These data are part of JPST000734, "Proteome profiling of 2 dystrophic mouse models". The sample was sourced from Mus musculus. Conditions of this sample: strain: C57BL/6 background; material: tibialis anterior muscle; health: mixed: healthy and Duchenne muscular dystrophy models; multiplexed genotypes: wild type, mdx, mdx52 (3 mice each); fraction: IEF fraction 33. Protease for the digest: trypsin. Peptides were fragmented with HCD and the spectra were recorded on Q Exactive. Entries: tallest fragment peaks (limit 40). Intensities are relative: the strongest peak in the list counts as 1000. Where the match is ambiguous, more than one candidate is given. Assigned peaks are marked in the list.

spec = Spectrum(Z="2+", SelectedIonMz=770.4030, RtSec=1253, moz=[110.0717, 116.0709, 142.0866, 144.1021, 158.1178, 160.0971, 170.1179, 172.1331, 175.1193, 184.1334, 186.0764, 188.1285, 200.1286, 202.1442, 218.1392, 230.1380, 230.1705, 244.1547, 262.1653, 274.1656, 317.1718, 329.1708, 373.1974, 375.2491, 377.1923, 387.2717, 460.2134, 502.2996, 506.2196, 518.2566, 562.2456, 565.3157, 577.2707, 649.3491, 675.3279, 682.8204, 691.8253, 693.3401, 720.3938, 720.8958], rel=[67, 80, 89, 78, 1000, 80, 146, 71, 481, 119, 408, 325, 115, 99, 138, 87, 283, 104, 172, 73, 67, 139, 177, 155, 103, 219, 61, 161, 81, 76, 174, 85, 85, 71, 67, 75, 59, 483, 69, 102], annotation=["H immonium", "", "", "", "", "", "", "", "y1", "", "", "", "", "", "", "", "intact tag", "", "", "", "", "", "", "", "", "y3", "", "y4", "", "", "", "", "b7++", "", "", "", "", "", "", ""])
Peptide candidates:
* (+229.16)-HK(+100.02)QEADDIVR | 0.40